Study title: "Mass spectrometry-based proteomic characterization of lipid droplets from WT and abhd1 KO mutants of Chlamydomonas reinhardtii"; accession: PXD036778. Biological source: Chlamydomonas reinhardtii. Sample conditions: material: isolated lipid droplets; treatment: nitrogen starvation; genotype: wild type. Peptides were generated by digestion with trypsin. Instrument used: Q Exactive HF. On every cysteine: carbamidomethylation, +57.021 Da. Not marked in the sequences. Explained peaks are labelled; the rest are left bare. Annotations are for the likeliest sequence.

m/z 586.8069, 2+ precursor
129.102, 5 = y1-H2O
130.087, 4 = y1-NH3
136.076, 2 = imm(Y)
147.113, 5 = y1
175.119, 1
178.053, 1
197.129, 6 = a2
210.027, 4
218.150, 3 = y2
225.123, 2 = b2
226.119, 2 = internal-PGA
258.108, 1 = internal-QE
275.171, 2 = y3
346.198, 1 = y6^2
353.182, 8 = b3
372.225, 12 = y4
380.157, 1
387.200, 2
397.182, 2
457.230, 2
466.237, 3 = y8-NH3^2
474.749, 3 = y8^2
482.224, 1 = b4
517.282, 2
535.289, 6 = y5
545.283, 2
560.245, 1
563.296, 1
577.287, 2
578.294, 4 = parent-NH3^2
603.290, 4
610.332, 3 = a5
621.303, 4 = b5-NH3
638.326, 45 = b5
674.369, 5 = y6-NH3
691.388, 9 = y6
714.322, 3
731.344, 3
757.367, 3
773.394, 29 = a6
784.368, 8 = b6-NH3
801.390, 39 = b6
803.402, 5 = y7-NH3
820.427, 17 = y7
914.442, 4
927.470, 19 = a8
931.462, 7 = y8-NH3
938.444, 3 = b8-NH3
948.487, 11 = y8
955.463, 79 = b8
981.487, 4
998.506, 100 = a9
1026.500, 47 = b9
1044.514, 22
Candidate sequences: {"[-17.0265]-QIQERYPGAK": "high, 99%"}
Chemical formula: C52H81N15O16 | Monoisotopic mass: 1171.5986 Da | Matched intensity: 88% | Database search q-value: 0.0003 | Protein match: Uncharacterized protein (CHLRE_16g685400v5, A8ISA5) | Order taken from the database: Q1-I2